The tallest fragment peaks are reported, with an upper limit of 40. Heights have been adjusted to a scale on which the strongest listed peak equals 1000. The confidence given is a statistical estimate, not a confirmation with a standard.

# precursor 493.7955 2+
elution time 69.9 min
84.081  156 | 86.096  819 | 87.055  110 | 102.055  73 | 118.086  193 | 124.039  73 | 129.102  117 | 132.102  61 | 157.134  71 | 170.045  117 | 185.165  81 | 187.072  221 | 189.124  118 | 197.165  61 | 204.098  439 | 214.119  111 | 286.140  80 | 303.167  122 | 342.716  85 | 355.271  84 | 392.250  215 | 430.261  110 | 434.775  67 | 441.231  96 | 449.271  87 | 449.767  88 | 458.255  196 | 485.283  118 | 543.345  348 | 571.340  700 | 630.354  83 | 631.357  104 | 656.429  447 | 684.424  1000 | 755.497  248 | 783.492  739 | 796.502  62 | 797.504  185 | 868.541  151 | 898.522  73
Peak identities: 204.098 [y2] | 303.167 [y3] | 458.255 [b4] | 571.340 [b5] | 684.424 [b6] | 342.716 [b6 2+] | 783.492 [b7] | 392.250 [b7 2+] | 449.271 [b8 2+] | 187.072 [y2-NH3] | 286.140 [y3-NH3] | 441.231 [b4-NH3] | 430.261 [a4] | 543.345 [a5] | 656.429 [a6] | 755.497 [a7] | 485.283 [precursor-NH3 2+] | 214.119 [internal-VN] | 86.096 [imm(L/I)] | 87.055 [imm(N)]
Likeliest peptide: RMGLIIVNA (prob. 99%)
Mods: none
Molecular formula: C43H79N13O11S
Calculated monoisotopic mass: 985.5743 Da
Bond coverage: 5 of 8
Residues whose order the peaks leave open: R1-L4

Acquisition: Origin (species): Homo sapiens. Experimental condition: run type: fraction series; strain: SK-N-MC expressing HLA-A*02:01; material: cells; health: Ewing sarcoma; treatment: interferon gamma; dose: 100 IU/mL; time: 24 h; extract: HLA class I peptides (bb7.2 immunoprecipitation); fraction: 3. Protease: none. These are HCD spectra acquired on Orbitrap Fusion.